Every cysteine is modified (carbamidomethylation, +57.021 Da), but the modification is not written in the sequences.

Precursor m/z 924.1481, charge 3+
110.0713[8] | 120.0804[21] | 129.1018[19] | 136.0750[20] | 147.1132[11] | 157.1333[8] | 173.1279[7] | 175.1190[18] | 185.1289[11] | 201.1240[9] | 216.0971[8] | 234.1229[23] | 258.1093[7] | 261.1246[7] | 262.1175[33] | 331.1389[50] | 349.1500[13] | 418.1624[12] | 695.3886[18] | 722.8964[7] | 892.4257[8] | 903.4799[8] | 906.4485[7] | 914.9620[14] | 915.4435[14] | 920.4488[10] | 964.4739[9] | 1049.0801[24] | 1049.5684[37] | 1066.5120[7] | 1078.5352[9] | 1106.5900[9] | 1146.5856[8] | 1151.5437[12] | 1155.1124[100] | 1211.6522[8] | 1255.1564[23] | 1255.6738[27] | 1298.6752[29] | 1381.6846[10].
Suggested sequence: NFSLPDSGARPPAAPPLQNWSPVVPR - probable, 90%
Monoisotopic mass: 2769.4351 Da
From protein: KN motif and ankyrin repeat domain-containing protein 4 (KANK4, Q5T7N3)
Position in protein: 72-97
Taxon: Homo sapiens
Neutral mass: 2769.422 Da
Ion assignments: 175.1190 y1 +R; 695.3886 y12(2+); 1049.0801 y20(2+); 1106.5900 y21(2+) +D; 1155.1124 y22(2+) +P; 1211.6522 y23(2+) +L; 1255.1564 y24(2+) +S; 262.1175 b2 +NF; 349.1500 b3 +S; 1381.6846 b14; 1298.6752 b25(2+); 1146.5856 y22-NH3(2+); 331.1389 b3-H2O; 234.1229 a2; 173.1279 int(SL-CO); 201.1240 int(SL); 216.0971 int(SGA); 120.0804 Imm-F

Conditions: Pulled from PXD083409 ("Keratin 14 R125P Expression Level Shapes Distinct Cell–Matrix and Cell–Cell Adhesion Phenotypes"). Taxonomy: Homo sapiens. Experimental condition: material: integrin adhesion complexes from keratinocytes; time: 72 h culture; extract: DTBP-crosslinked integrin adhesion complex isolation, in-gel trypsin digestion. The proteins underwent trypsin digestion. Instrument | Q Exactive HF.